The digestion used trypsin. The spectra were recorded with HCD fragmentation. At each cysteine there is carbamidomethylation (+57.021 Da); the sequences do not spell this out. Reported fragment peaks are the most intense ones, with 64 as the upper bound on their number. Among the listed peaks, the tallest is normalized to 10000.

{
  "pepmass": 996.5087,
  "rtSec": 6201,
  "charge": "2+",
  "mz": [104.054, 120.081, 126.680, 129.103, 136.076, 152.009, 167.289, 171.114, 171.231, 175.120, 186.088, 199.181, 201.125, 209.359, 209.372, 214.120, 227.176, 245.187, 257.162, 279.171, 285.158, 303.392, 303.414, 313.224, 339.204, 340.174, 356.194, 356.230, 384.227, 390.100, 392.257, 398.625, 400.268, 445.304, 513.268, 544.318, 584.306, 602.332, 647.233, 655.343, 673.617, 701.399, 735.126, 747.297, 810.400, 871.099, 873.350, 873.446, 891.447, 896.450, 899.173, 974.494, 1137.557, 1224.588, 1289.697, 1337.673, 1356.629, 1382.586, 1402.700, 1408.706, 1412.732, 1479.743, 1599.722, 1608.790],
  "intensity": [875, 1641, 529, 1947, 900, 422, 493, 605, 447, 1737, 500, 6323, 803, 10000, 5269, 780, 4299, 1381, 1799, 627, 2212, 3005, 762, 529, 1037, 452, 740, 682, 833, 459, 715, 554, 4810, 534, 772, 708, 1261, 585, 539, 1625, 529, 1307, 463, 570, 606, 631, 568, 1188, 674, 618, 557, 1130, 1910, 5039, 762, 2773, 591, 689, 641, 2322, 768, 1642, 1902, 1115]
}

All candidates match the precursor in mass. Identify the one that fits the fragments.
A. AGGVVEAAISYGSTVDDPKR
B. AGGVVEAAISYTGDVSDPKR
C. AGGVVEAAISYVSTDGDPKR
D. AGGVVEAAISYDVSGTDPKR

Option B.

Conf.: 99%
Ions assigned: {"y11": 1224.588, "y3": 400.268, "y12": 1337.673, "y13": 1408.706, "b4": 285.158, "y10": 1137.557, "a4": 257.162, "y1": 175.120, "y14": 1479.743, "b8": 655.343, "y6": 701.399, "b7": 584.306, "y8": 873.446, "y9": 974.494, "y15": 1608.790, "imm(Y)": 136.076, "b5": 384.227, "internal GGV": 214.120, "b6": 513.268, "a5": 356.230, "y5": 602.332, "b3": 186.088}